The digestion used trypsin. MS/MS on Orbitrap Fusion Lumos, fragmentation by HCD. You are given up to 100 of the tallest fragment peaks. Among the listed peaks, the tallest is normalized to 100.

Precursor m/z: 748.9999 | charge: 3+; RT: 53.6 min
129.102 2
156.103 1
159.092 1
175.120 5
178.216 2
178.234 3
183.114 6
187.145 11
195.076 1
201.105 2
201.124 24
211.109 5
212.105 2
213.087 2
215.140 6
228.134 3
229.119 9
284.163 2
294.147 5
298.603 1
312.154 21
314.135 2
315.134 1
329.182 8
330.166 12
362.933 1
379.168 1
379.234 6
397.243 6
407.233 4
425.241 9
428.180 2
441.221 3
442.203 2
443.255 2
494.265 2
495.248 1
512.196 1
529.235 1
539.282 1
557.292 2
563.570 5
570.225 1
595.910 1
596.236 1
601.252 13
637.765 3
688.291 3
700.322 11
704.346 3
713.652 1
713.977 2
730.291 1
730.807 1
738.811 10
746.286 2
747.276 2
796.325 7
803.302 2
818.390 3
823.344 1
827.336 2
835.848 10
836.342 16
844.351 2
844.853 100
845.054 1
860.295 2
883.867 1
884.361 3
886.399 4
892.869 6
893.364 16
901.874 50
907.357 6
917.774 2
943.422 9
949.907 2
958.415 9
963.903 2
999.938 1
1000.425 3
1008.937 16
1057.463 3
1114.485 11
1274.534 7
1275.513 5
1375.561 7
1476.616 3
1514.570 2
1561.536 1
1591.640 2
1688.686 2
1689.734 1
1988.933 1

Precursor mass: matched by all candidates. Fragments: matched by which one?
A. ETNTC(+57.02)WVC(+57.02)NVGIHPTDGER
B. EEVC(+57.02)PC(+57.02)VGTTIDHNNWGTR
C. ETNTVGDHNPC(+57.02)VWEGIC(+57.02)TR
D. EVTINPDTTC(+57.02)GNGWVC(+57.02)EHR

EVTINPDTTC(+57.02)GNGWVC(+57.02)EHR, listed as D.

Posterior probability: 99%
Labelled peaks: y1 = 175.120, y3 = 441.221, y4 = 601.252, y5 = 700.322, y6 = 886.399, y7 = 943.422, y8 = 1057.463, y8++ = 529.235, y9 = 1114.485, y10++ = 637.765, y11 = 1375.561, y11++ = 688.291, y12 = 1476.616, y12++ = 738.811, y13 = 1591.640, y13++ = 796.325, y14 = 1688.686, y14++ = 844.853, y15++ = 901.874, y16++ = 958.415, y17++ = 1008.937, b2 = 229.119, b3 = 330.166, b4 = 443.255, b5 = 557.292, y12-NH3++ = 730.291, y14-H2O++ = 835.848, y14-NH3++ = 836.342, y15-H2O++ = 892.869, y15-NH3++ = 893.364, y16-NH3++ = 949.907, y17-H2O++ = 999.938, y17-NH3++ = 1000.425, b2-H2O = 211.109, b3-H2O = 312.154, b4-H2O = 425.241, b5-H2O = 539.282, a2 = 201.124, internal TI-CO = 187.145, internal NP = 212.105, internal PD = 213.087, internal TI = 215.140, internal IN = 228.134, internal PDT = 314.135, internal TIN = 329.182, internal NPDT = 428.180, immonium W = 159.092